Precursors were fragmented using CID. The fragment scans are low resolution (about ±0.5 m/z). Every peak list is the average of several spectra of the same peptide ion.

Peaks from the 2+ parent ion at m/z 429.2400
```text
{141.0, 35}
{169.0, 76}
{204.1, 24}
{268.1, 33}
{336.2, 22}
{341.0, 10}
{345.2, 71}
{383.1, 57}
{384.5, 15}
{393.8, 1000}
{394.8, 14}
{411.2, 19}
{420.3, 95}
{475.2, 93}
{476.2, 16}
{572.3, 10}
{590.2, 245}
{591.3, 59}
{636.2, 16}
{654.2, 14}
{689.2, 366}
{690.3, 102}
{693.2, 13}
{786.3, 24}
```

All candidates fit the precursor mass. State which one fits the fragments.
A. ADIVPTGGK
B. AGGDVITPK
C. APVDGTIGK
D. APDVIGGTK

The answer is C.

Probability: 0.99
Fragment ions: a2+ = 141.0, b2+ = 169.0, y2+ = 204.1, b3+ = 268.1, y7-H2O++ = 336.2, y7++ = 345.2, b4+ = 383.1, y8++ = 393.8, prec-H2O++ = 420.3, y5+ = 475.2, y5+ 13C = 476.2, y6+ = 590.2, y6+ 13C = 591.3, b7-H2O+ = 636.2, y7+ = 689.2, y7+ 13C = 690.3, y8+ = 786.3